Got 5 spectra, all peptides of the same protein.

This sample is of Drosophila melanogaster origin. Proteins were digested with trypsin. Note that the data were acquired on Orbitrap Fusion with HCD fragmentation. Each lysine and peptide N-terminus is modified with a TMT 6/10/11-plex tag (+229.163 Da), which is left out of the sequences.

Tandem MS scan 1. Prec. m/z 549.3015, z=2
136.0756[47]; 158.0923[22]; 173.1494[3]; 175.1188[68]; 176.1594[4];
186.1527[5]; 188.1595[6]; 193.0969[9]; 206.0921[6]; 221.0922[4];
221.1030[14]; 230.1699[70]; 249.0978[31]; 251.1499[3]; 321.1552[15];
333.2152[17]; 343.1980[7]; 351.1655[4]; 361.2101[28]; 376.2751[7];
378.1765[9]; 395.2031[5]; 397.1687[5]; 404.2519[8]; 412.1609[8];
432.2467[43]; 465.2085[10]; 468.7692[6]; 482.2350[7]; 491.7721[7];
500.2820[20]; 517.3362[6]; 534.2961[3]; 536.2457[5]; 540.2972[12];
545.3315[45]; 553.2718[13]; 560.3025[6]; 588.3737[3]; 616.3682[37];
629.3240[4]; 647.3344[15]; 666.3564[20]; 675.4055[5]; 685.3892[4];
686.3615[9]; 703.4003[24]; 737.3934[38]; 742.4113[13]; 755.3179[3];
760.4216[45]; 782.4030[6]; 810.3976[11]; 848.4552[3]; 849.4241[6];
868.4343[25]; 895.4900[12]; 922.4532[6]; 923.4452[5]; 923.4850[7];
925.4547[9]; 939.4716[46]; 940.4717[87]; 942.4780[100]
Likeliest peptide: MALASGYR, secure, 99%
Matched peaks: y1 (175.1188) | y3 (395.2031) | y4 (482.2350) | y5 (553.2718) | y6 (666.3564) | y7 (737.3934) | b1 (361.2101) | b2 (432.2467) | b3 (545.3315) | b4 (616.3682) | b5 (703.4003) | b6 (760.4216) | b7 (923.4850) | y1-NH3 (158.0923) | y2-NH3 (321.1552) | y3-NH3 (378.1765) | y4-NH3 (465.2085) | y5-NH3 (536.2457) | b5-H2O (685.3892) | b6-H2O (742.4113) | a1 (333.2152) | a2 (404.2519) | a3 (517.3362) | a4 (588.3737) | a5 (675.4055) | a7 (895.4900) | precursor-H2O++ (540.2972) | int(GY-CO) (193.0969) | int(GY) (221.0922) | int(ALAS) (343.1980) | imm. Y (136.0756) | tag ion (230.1699)

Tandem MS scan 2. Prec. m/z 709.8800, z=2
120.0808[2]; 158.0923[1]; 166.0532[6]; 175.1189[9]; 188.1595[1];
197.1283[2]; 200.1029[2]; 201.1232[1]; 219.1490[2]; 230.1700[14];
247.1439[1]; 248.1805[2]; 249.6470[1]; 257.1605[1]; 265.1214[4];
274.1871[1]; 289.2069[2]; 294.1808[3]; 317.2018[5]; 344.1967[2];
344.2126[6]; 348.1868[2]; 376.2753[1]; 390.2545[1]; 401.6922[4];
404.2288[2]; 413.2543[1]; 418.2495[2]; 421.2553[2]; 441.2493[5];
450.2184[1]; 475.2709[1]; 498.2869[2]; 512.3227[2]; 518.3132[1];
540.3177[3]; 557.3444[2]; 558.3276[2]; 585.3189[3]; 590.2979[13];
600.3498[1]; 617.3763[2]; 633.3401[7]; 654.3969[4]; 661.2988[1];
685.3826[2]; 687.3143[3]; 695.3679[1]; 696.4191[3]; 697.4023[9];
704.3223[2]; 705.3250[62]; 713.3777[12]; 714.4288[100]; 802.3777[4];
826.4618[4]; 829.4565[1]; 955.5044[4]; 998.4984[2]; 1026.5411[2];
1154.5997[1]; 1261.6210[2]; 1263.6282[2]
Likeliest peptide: STGDDPPVFVR, secure, 99%
Matched peaks: y1 (175.1189) | y2 (274.1871) | y3 (421.2553) | y5 (617.3763) | y6 (714.4288) | y7 (829.4565) | b1 (317.2018) | b2 (418.2495) | b3 (475.2709) | b4 (590.2979) | b5 (705.3250) | b6 (802.3777) | b8 (998.4984) | y1-NH3 (158.0923) | y2-NH3 (257.1605) | y3-NH3 (404.2288) | y5-NH3 (600.3498) | y6-NH3 (697.4023) | b5-H2O (687.3143) | a1 (289.2069) | a2 (390.2545) | int(PV) (197.1283) | int(VF-CO) (219.1490) | int(VF) (247.1439) | int(PPV) (294.1808) | int(PVF) (344.1967) | int(PPVF) (441.2493) | int(PPVFV) (540.3177) | imm. F (120.0808) | tag ion (230.1700)

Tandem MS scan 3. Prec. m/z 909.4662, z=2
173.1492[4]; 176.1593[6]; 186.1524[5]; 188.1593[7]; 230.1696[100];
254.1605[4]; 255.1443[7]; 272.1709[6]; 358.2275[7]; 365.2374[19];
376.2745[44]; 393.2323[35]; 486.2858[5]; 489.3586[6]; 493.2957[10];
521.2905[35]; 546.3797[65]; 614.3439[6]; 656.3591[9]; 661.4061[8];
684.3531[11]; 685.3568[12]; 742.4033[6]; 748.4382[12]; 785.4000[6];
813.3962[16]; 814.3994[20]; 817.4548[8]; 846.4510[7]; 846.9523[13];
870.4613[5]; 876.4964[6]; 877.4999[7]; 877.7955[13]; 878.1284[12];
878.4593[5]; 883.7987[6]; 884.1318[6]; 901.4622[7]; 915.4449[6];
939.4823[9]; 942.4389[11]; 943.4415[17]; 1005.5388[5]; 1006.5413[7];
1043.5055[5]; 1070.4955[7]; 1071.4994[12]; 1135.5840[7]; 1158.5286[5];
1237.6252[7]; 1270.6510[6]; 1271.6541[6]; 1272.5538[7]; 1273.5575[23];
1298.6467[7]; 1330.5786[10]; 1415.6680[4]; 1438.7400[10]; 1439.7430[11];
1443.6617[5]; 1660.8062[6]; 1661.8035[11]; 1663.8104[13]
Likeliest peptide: YQYEEQSDGIK, secure, 99%
Matched peaks: y1 (376.2745) | y2 (489.3586) | y3 (546.3797) | y4 (661.4061) | y5 (748.4382) | y6 (876.4964) | y7 (1005.5388) | b1 (393.2323) | b2 (521.2905) | b3 (684.3531) | b4 (813.3962) | b5 (942.4389) | b6 (1070.4955) | b8 (1272.5538) | a1 (365.2374) | a2 (493.2957) | a3 (656.3591) | a4 (785.4000) | tag ion (230.1696)

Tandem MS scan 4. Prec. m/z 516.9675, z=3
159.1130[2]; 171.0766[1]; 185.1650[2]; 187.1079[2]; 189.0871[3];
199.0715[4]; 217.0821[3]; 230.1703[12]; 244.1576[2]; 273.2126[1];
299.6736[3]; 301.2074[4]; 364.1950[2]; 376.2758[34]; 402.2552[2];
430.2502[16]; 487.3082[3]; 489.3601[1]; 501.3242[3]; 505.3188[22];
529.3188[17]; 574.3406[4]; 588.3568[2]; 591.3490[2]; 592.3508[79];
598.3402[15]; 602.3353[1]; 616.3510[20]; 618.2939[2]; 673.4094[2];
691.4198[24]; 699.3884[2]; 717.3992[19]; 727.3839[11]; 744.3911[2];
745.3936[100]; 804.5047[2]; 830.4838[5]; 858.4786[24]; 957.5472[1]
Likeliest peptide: AEVSEIVSEK, secure, 99%
Matched peaks: y1 (376.2758) | y2 (505.3188) | y3 (592.3508) | y4 (691.4198) | y5 (804.5047) | b1 (301.2074) | b2 (430.2502) | b3 (529.3188) | b4 (616.3510) | b5 (745.3936) | b6 (858.4786) | b7 (957.5472) | y2-H2O (487.3082) | y2-H2O++ (244.1576) | y3-H2O (574.3406) | y4-H2O (673.4094) | b4-H2O (598.3402) | b5-H2O (727.3839) | a1 (273.2126) | a2 (402.2552) | a3 (501.3242) | a4 (588.3568) | a5 (717.3992) | a6 (830.4838) | int(VS-CO) (159.1130) | int(VS) (187.1079) | int(SE-CO) (189.0871) | int(SE-H2O) (199.0715) | int(SE) (217.0821) | tag ion (230.1703)

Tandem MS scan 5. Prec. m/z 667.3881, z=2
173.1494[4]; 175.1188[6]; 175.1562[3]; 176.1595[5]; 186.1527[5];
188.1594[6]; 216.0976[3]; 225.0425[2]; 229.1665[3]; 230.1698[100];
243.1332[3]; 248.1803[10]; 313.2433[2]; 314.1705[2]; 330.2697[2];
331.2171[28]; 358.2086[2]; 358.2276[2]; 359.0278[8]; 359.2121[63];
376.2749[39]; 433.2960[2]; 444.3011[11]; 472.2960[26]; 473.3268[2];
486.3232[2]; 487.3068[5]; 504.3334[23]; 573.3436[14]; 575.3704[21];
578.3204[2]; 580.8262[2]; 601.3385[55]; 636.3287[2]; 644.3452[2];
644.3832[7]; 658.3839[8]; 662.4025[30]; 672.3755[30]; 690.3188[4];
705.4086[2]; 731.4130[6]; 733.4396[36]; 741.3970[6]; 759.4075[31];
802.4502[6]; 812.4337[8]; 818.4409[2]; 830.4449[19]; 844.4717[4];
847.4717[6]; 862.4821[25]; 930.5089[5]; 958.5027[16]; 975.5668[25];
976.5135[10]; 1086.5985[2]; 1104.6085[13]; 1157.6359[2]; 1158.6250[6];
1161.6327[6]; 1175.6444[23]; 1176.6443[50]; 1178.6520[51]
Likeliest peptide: ELEASAQK, secure, 99%
Matched peaks: y1 (376.2749) | y2 (504.3334) | y3 (575.3704) | y4 (662.4025) | y5 (733.4396) | y6 (862.4821) | y7 (975.5668) | b1 (359.2121) | b2 (472.2960) | b3 (601.3385) | b4 (672.3755) | b5 (759.4075) | b6 (830.4449) | b7 (958.5027) | y2-H2O (486.3232) | y2-NH3 (487.3068) | y6-H2O (844.4717) | b5-H2O (741.3970) | b6-H2O (812.4337) | a1 (331.2171) | a2 (444.3011) | a3 (573.3436) | a4 (644.3832) | a5 (731.4130) | a6 (802.4502) | a7 (930.5089) | precursor-H2O++ (658.3839) | int(LE) (243.1332) | int(LEA) (314.1705) | tag ion (230.1698)

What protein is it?
Stretchin-Mlck, isoform U (Strn-Mlck, A0A0B4KG35).